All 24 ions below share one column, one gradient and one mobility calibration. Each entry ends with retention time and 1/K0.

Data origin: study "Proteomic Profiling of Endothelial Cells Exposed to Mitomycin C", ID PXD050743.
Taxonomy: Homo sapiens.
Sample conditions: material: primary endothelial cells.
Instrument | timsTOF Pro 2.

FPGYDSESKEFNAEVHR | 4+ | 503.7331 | 21.6 min | 0.798
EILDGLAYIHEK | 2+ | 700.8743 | 36.2 min | 1.059
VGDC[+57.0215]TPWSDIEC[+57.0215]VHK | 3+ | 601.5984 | 29.5 min | 0.831
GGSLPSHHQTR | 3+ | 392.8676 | 5.3 min | 0.731
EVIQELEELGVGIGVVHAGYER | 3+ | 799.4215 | 58.7 min | 1.085
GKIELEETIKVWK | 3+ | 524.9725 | 31.8 min | 0.814
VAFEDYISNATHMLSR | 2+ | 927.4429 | 53.5 min | 1.217
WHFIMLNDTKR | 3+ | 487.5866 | 31.3 min | 0.791
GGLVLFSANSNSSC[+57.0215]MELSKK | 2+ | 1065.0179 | 36.4 min | 1.284
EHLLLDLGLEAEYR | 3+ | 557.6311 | 49.0 min | 0.825
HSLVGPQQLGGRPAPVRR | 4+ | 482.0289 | 13.4 min | 0.805
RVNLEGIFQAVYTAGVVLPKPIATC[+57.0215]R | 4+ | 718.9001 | 61.0 min | 1.001
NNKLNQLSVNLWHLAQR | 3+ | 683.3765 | 43.4 min | 0.975
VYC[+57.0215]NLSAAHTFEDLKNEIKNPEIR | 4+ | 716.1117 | 41.4 min | 0.958
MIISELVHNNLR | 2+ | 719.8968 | 36.9 min | 1.064
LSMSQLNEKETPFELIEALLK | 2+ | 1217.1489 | 63.4 min | 1.322
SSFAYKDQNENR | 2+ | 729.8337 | 7.8 min | 1.031
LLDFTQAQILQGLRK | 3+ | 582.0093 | 49.6 min | 0.863
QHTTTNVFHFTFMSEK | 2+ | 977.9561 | 36.0 min | 1.185
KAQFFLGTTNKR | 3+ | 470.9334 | 14.1 min | 0.806
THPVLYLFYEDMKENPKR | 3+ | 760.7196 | 37.6 min | 1.005
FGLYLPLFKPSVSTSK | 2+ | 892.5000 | 56.1 min | 1.161
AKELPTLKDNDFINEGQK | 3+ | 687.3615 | 24.7 min | 0.885
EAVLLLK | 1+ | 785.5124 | 20.5 min | 1.127